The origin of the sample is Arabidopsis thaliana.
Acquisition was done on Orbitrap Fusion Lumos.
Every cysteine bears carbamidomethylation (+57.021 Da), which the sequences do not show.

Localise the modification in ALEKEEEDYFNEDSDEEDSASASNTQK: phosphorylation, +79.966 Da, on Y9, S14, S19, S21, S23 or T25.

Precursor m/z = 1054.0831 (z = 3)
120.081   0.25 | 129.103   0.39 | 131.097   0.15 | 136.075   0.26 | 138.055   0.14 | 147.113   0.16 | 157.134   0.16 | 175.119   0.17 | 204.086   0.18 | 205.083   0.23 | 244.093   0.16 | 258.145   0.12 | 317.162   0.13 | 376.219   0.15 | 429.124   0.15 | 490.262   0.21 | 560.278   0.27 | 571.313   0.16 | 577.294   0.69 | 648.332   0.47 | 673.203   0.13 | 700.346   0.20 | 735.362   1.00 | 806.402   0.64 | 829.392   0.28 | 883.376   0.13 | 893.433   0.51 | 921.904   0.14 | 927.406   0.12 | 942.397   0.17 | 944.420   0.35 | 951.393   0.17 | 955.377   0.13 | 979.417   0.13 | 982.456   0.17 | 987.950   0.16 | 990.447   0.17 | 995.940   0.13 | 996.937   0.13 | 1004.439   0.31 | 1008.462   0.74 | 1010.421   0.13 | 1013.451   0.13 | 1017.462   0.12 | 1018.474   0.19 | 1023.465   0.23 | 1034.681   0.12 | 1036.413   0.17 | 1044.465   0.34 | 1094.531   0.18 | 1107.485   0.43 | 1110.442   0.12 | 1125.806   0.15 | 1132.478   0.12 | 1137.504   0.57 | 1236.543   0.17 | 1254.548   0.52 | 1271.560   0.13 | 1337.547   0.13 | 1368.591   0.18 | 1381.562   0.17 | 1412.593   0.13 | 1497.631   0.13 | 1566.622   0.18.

The modified residue is S14: ALEKEEEDYFNEDS[Phospho]DEEDSASASNTQK. With the modification on S14 there is a fit to b9 at 1107.485, b10 at 1254.548 and b11 at 1368.591; with it on Y9 there is not. Modification at S14 explains y9 at 893.433, y10 at 1008.462 and y11 at 1137.504; modification at S19 does not. Localization to S14 is in line with y7 at 735.362, y8 at 806.402 and y10 at 1008.462; localization to S21 is not.

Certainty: 0.99
Marked peaks: 147.113 y1 +K, 376.219 y3 +TQ, 490.262 y4 +N, 577.294 y5 +S, 648.332 y6 +A, 735.362 y7 +S, 806.402 y8 +A, 893.433 y9 +S, 1008.462 y10 +D, 1137.504 y11 +E, 1381.562 y13 +DE, 571.313 b5, 700.346 b6 +E, 829.392 b7 +E, 944.420 b8 +D, 1107.485 b9 +Y, 1254.548 b10 +F, 1368.591 b11 +N, 1497.631 b12 +E, 129.103 y1-H2O, 258.145 y2-NH3, 990.447 y10-H2O, 1236.543 b10-H2O, 157.134 a2, 244.093 int NE, 120.081 immonium F, 136.075 immonium Y